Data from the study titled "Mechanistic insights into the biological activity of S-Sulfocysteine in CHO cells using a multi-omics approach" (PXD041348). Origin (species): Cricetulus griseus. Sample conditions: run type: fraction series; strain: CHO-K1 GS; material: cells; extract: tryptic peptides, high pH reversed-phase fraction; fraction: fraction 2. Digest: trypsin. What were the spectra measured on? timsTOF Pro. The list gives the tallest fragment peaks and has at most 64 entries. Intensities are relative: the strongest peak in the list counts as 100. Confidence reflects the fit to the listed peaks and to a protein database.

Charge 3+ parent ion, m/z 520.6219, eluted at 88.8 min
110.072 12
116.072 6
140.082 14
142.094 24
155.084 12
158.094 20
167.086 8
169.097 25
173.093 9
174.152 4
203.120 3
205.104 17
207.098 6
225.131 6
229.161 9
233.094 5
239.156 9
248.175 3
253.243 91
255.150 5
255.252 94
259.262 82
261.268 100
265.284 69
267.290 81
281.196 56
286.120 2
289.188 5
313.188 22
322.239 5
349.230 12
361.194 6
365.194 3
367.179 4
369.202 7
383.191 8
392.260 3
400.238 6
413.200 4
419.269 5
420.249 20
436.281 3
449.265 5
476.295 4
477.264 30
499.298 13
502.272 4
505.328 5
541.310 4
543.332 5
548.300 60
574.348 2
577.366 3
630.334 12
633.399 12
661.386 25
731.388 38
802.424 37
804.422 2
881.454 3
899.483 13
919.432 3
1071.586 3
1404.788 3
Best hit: [TMTpro]-DGALPATMVQPR
Reliability: 99%
Other contenders: -
Modified residues: a TMTpro tag on the N-terminus
Mass error: -1.5 ppm
Explained intensity: 25%
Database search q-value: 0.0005
Precursor neutral mass: 1558.844 Da
Order taken from the database: Q10-R12
Matched peaks:
  158.094 y1-17
  255.150 y2-17
  400.238 y3
  420.249 b1
  449.265 a2
  477.264 b2
  499.298 y4
  548.300 b3
  630.334 y5
  661.386 b4
  731.388 y6
  802.424 y7
  881.454 y8-18
  899.483 y8